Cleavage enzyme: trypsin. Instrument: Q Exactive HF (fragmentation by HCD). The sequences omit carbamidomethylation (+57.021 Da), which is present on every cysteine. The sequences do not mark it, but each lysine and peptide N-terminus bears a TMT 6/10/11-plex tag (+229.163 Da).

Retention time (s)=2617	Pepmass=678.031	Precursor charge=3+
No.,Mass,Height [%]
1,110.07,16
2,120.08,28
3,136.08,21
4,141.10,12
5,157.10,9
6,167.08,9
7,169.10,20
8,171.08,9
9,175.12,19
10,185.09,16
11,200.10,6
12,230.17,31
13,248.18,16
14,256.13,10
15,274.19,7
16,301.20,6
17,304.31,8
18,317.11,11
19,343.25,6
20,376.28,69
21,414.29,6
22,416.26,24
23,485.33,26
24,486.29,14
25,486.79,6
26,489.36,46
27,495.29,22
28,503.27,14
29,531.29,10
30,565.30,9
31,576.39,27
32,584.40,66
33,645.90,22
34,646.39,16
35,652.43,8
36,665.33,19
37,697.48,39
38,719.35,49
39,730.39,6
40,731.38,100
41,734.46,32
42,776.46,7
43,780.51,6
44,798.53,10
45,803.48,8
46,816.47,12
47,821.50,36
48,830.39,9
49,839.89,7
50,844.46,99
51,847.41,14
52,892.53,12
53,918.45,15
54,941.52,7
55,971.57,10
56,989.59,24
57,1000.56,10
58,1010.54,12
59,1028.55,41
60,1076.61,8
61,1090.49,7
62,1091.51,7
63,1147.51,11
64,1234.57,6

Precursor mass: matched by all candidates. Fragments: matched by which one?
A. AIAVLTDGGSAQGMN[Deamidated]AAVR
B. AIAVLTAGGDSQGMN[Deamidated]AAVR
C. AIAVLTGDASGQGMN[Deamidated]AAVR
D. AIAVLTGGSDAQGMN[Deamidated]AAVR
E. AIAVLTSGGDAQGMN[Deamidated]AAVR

E: AIAVLTSGGDAQGMN[Deamidated]AAVR.

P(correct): 0.99
Marked peaks: 175.12 [y1]; 230.17 [intact tag]; 274.19 [y2]; 301.20 [b1]; 317.11 [int. SGGD]; 414.29 [b2]; 416.26 [y4]; 485.33 [b3]; 531.29 [y5]; 584.40 [b4]; 697.48 [b5]; 719.35 [y7]; 780.51 [b6-18]; 798.53 [b6]; 830.39 [y8-17]; 847.41 [y8]; 918.45 [y9]; 1090.49 [y11]; 1147.51 [y12]; 1234.57 [y13]